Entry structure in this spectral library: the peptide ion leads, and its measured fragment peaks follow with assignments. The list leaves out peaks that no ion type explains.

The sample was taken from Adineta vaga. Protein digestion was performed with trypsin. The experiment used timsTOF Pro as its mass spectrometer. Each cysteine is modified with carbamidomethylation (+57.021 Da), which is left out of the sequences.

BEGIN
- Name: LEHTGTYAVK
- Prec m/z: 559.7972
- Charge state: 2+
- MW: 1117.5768
'246.182' '21' = y2
'267.110' '34' = int(EH)
'362.183' '17' = b3-H2O
'380.197' '45' = b3
'393.178' '39' = int(GTYA)
'437.211' '18' = b8++
'438.733' '50' = y8++
'481.242' '44' = b4
'494.251' '46' = y9-H2O++
'503.255' '66' = y9++
'638.345' '70' = y6
'739.400' '100' = y7
'774.382' '19' = a7
'784.365' '30' = b7-H2O
'802.369' '18' = b7
'855.404' '16' = b8-H2O
'873.410' '92' = b8
'1005.501' '27' = y9
END
How sure: 0.99

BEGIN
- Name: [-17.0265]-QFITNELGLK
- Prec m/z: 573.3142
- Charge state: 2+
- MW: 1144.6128
'231.113' '5' = a2
'317.219' '10' = y3
'345.144' '9' = int(TNE)
'414.201' '4' = int(NELG)
'430.304' '14' = y4
'455.228' '3' = b4-H2O
'473.243' '9' = b4
'508.796' '5' = y9-H2O++
'559.348' '29' = y5
'564.308' '4' = parent-H2O++
'569.272' '4' = b5-H2O
'570.264' '4' = b5-NH3
'656.362' '4' = y6-NH3
'673.388' '54' = y6
'699.301' '3' = b6-NH3
'716.329' '4' = b6
'756.427' '6' = y7-H2O
'757.411' '5' = y7-NH3
'774.437' '100' = y7
'870.491' '4' = y8-NH3
'887.523' '12' = y8
END
How sure: 0.99

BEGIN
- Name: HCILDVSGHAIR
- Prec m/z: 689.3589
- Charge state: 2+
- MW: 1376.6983
'298.099' '53' = b2
'383.188' '7' = a3
'393.173' '28' = b3-H2O
'411.181' '30' = b3
'502.237' '10' = int(CILD)
'611.818' '17' = y11-H2O++
'620.828' '33' = y11++
'639.290' '56' = b5
'640.354' '71' = y6
'680.351' '26' = parent-H2O++
'680.840' '12' = parent-NH3++
'722.390' '7' = y7-NH3
'738.361' '11' = b6
'739.423' '55' = y7
'807.385' '13' = b7-H2O
'837.428' '9' = y8-NH3
'854.447' '100' = y8
'967.534' '87' = y9
'1080.620' '83' = y10
'1240.649' '38' = y11
END
How sure: 0.99

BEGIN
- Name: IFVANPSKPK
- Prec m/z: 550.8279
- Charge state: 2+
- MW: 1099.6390
'261.157' '19' = b2
'313.188' '40' = int(PSK)
'372.260' '13' = y3
'538.331' '25' = y5-H2O
'556.345' '100' = y5
'652.385' '19' = y6-H2O
'670.388' '68' = y6
'741.423' '84' = y7
'823.477' '7' = y8-NH3
'840.495' '98' = y8
'857.480' '4' = b8
'987.576' '12' = y9
END
How sure: 0.99

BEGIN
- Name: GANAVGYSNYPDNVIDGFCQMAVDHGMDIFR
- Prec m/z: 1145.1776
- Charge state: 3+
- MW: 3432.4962
'243.106' '12' = b3
'286.150' '27' = a4
'314.145' '61' = b4
'322.188' '9' = y2
'385.220' '32' = a5
'396.190' '38' = b5-NH3
'413.216' '83' = b5
'435.267' '12' = y3
'453.207' '25' = b6-NH3
'470.238' '37' = b6
'605.304' '21' = a7
'615.290' '16' = b7-H2O
'616.274' '38' = b7-NH3
'633.298' '88' = b7
'703.304' '12' = b8-NH3
'720.330' '33' = b8
'738.365' '17' = y6
'790.350' '7' = y13++
'816.363' '18' = b9-H2O
'834.377' '28' = b9
'875.412' '16' = y7
'892.393' '29' = y15++
'949.897' '18' = y16++
'980.414' '29' = b10-NH3
'990.454' '11' = y8
'997.437' '63' = b10
'1006.446' '14' = y17++
'1064.473' '8' = y28+++
'1102.482' '12' = y29+++
'1139.163' '17' = parent-H2O+++
'1139.493' '56' = parent-NH3+++
'1219.037' '100' = y21++
'1300.579' '18' = y22++
'1301.080' '33' = y22++ isotope
'1357.602' '7' = y23++
'1392.094' '8' = y24-H2O++
'1401.112' '27' = y24++
'1401.608' '76' = y24++ isotope
'1482.656' '10' = y25++
'1511.152' '79' = y26++
'1561.690' '23' = y13-H2O
END
How sure: 0.99